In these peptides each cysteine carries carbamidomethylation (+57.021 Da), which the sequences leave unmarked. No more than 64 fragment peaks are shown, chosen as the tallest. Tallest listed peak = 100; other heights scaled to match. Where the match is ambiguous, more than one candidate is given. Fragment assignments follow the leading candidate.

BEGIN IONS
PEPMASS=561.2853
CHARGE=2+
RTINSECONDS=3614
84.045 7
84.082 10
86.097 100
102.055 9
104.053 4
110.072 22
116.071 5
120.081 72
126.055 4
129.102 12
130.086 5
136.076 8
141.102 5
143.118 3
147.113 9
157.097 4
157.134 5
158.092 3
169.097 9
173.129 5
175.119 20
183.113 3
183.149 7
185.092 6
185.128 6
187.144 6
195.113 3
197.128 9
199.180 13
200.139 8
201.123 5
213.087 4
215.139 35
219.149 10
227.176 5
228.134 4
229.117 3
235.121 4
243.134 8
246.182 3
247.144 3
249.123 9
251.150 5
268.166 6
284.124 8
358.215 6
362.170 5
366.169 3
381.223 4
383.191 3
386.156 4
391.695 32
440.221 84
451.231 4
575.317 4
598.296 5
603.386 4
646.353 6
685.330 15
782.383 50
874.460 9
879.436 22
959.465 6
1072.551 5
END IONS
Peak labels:
86.10 → imm L/I
440.22 → y7 2+
120.08 → imm F
782.38 → y6
215.14 → a2
391.70 → y6 2+
879.44 → y7
175.12 → y1
685.33 → y5
102.06 → a1
243.13 → b2
84.05 → imm E-H2O
185.09 → int. PS
598.30 → y4
451.23 → y3
157.10 → int. PS-CO
195.11 → int. PP
158.09 → y1-NH3
Shortlist:
* ELPPSFFER (0.99)
Calculated mass: 1120.5553 Da
Cleavages seen: 6 of 8
Observed mass: 1120.556 Da
Order not fixed by the main ion series: E1-L2, F7-E8
Likely interfering peptide: VFDLATGELR [z=2] - b2 247.14, b3 362.17, y5 575.32, y6 646.35, y8 874.46

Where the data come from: Biological source: Myxococcus xanthus DK 1622. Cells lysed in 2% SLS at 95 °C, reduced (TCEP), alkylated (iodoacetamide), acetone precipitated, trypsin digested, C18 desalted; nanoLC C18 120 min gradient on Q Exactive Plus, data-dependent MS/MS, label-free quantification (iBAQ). Sample conditions: strain: DK1622 derivative. Cleavage enzyme: trypsin.